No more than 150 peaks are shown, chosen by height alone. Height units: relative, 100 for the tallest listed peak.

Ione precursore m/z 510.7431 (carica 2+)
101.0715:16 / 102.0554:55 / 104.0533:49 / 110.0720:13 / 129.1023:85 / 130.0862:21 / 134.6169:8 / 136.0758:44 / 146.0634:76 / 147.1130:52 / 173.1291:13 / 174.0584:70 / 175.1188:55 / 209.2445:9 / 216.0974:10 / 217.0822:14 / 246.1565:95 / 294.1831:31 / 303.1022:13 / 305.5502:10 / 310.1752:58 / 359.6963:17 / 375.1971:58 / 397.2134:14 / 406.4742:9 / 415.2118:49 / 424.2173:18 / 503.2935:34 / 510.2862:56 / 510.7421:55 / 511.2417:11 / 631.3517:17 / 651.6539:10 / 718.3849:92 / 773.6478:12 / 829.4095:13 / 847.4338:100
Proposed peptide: (ac)-MESQKEAR
P(correct): 99%
Mods: acetylation on the N-terminus | Molecular formula: C40H69N13O16S | Monoisotopic mass: 1019.4706 Da | Error: +1.0 ppm | Intensity explained: 67% | Bonds covered: 7 of 7 | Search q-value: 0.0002 | From protein: tRNA-uridine aminocarboxypropyltransferase 2 (DTWD2, Q8NBA8) | Taxon: Homo sapiens | Neutral mass: 1019.472 Da | Order not fixed by the main ion series: none
Marked peaks: y(1) 175.1188, y(2) 246.1565, y(3) 375.1971, y(4) 503.2935, y(5) 631.3517, y(6) 718.3849, y(6)^2+ 359.6963, y(7) 847.4338, y(7)^2+ 424.2173, b(1) 174.0584, b(2) 303.1022, y(7)-H2O 829.4095, y(7)-H2O^2+ 415.2118, a(1) 146.0634, p^2+ 510.7421, SQ internal 216.0974, ES internal 217.0822, immonium Q 101.0715, immonium E 102.0554, immonium M 104.0533, p^2+ iso1 511.2417

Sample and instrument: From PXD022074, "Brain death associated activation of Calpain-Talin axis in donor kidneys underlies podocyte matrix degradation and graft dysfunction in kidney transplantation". The sample analysed here came from Homo sapiens. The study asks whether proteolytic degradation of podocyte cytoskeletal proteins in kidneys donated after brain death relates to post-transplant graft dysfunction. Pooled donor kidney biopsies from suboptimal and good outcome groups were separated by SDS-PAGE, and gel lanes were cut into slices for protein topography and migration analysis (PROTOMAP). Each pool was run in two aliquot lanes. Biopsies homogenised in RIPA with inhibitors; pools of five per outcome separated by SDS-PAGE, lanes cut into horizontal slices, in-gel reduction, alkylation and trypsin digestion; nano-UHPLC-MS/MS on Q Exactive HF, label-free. The sample: run type: fraction series; material: kidney cortex biopsy, pooled; fraction: gel slice 16. Digestion was done with trypsin. The instrument was Q Exactive HF.